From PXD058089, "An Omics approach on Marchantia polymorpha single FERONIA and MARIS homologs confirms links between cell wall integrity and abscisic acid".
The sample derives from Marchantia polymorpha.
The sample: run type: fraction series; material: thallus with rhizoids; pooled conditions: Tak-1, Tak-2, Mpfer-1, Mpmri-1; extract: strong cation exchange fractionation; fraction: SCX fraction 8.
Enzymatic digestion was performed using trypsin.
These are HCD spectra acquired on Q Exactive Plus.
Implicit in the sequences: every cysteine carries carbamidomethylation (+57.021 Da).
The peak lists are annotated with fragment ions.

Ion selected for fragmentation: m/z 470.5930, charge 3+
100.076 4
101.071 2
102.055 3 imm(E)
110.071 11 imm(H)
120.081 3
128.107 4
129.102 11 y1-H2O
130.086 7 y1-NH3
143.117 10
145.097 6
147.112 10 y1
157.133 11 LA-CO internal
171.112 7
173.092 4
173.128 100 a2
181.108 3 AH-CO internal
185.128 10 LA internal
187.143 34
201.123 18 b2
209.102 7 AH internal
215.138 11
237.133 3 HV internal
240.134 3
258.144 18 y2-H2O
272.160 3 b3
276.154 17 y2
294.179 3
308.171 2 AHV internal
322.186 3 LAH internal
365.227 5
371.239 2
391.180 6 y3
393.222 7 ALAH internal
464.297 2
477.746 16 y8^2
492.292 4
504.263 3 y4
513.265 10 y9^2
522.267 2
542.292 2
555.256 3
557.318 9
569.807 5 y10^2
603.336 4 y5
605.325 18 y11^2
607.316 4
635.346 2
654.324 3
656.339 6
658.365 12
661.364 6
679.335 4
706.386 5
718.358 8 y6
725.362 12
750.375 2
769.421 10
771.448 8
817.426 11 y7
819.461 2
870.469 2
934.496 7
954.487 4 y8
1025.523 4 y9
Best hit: SLALAHVDVIDEK - confident, 99%
PTMs: none
Formula: C62H104N16O21
Error: +0.7 ppm
Backbone bonds with an ion: 11 of 12
From protein: plastoquinol--plastocyanin reductase (AXG93_3384s1660, A0A176WH77)
Protein's organism: Marchantia polymorpha
Observed mass: 1408.757 Da
Specificity: one end was not made by the enzyme